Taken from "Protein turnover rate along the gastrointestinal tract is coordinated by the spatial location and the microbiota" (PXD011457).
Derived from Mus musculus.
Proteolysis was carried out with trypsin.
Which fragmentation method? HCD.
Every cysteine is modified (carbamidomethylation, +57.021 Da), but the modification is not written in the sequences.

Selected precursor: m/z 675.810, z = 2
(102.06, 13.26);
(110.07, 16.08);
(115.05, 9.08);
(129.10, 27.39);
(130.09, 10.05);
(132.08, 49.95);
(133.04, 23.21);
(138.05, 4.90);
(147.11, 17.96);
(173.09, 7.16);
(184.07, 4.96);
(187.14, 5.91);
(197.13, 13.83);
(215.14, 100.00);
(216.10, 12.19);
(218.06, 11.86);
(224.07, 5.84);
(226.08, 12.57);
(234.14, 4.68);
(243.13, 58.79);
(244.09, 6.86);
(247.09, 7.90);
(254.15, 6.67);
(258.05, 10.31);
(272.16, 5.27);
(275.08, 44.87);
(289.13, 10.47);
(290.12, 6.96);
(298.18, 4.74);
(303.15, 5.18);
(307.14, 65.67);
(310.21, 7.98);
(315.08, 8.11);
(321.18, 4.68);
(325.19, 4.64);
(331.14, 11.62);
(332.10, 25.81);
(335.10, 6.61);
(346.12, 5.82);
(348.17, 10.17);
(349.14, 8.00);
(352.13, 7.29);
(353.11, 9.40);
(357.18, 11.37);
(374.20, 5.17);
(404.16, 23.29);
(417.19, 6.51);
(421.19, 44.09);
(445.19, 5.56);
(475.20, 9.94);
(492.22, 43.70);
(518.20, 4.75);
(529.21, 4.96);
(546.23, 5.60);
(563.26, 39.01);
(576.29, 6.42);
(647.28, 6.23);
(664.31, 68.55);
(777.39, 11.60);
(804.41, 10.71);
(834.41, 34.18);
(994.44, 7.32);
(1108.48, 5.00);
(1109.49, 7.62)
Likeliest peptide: LENCGITAANCK [near certain, 99%]
Chemical formula: C53H91N17O20S2 | Explained intensity: 76% | Backbone bonds with an ion: 10 of 11 | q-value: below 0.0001 | Taxon: Mus musculus | Precursor neutral mass: 1349.605 Da | Order not fixed by the main ion series: L1-E2
Fragment annotation:
(102.06, 13.26) "immonium E";
(110.07, 16.08) "n/a";
(115.05, 9.08) "n/a";
(129.10, 27.39) "y1-H2O";
(130.09, 10.05) "y1-NH3";
(132.08, 49.95) "n/a";
(133.04, 23.21) "immonium C(cam)";
(138.05, 4.90) "n/a";
(147.11, 17.96) "y1";
(173.09, 7.16) "int. TA";
(184.07, 4.96) "n/a";
(187.14, 5.91) "n/a";
(197.13, 13.83) "n/a";
(215.14, 100.00) "a2";
(216.10, 12.19) "int. EN-CO";
(218.06, 11.86) "int. CG";
(224.07, 5.84) "n/a";
(226.08, 12.57) "int. EN-H2O";
(234.14, 4.68) "n/a";
(243.13, 58.79) "b2";
(244.09, 6.86) "int. EN";
(247.09, 7.90) "int. NC-CO";
(254.15, 6.67) "int. GIT-H2O";
(258.05, 10.31) "n/a";
(272.16, 5.27) "int. GIT";
(275.08, 44.87) "int. NC";
(289.13, 10.47) "y2-H2O";
(290.12, 6.96) "y2-NH3";
(298.18, 4.74) "n/a";
(303.15, 5.18) "n/a";
(307.14, 65.67) "y2";
(310.21, 7.98) "n/a";
(315.08, 8.11) "n/a";
(321.18, 4.68) "n/a";
(325.19, 4.64) "n/a";
(331.14, 11.62) "int. CGI";
(332.10, 25.81) "int. NCG";
(335.10, 6.61) "n/a";
(346.12, 5.82) "int. ANC";
(348.17, 10.17) "n/a";
(349.14, 8.00) "n/a";
(352.13, 7.29) "n/a";
(353.11, 9.40) "n/a";
(357.18, 11.37) "b3";
(374.20, 5.17) "n/a";
(404.16, 23.29) "y3-NH3";
(417.19, 6.51) "n/a";
(421.19, 44.09) "y3";
(445.19, 5.56) "int. NCGI";
(475.20, 9.94) "y4-NH3";
(492.22, 43.70) "y4";
(518.20, 4.75) "n/a";
(529.21, 4.96) "n/a";
(546.23, 5.60) "y5-NH3";
(563.26, 39.01) "y5";
(576.29, 6.42) "n/a";
(647.28, 6.23) "y6-NH3";
(664.31, 68.55) "y6";
(777.39, 11.60) "y7";
(804.41, 10.71) "n/a";
(834.41, 34.18) "y8";
(994.44, 7.32) "y9";
(1108.48, 5.00) "y10";
(1109.49, 7.62) "n/a"